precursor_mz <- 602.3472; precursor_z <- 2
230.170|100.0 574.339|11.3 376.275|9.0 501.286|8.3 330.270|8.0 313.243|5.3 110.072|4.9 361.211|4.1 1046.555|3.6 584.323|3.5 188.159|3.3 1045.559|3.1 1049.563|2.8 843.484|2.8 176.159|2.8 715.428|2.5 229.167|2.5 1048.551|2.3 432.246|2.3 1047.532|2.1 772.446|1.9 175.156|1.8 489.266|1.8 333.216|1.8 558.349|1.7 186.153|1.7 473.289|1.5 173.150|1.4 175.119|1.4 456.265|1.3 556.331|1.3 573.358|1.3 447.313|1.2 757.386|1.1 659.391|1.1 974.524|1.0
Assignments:
y1 +K(+229.16): 376.275
y2 +A: 447.313
y5 +PGN: 715.428
y6 +G: 772.446
y7 +A: 843.484
b1 +(+229.16)-M: 361.211
b2 +A: 432.246
b3 +G: 489.266
b6 +PGN: 757.386
a1: 333.216
tag ion: 230.170
Best hit: (+229.16)-MAGPGNAK(+229.16)
Reliability: 80%
Precursor neutral mass: 1202.680 Da

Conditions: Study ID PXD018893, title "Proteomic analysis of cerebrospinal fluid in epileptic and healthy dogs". Source species: Canis lupus familiaris. Recorded for this sample: material: cerebrospinal fluid. Enzyme used for proteolysis: trypsin. Instrument | Q Exactive Plus.